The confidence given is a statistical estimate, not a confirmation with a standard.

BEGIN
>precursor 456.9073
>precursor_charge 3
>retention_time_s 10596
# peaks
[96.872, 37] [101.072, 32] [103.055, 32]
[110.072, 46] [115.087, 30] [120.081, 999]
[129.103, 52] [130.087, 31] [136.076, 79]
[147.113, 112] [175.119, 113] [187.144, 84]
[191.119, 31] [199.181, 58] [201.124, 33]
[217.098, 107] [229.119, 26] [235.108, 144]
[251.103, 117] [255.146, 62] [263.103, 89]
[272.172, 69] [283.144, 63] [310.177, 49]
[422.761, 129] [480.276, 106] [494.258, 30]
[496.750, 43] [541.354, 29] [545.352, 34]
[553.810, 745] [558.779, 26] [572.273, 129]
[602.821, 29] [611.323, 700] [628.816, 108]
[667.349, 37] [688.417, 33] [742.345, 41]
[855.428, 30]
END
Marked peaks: {"Imm-F": 120.081, "y1": 175.119, "a2": 235.108, "y2-NH3": 255.146, "b2": 263.103, "y2": 272.172, "y7++": 422.761, "y8++": 480.276, "y9++": 553.810, "y10++": 611.323, "y6": 688.417}
Possible identities:
#1 FDFDRFGLVPR - 99%
Mass error: +1.1 ppm; Order taken from the database: F6-V9

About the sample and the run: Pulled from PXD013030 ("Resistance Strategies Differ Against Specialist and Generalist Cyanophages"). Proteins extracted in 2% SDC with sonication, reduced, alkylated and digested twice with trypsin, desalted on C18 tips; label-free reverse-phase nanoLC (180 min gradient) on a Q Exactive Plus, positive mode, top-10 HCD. The sample: organism: Synechococcus; treatment: cyanophage infection. Enzyme: trypsin. Precursors were fragmented using HCD.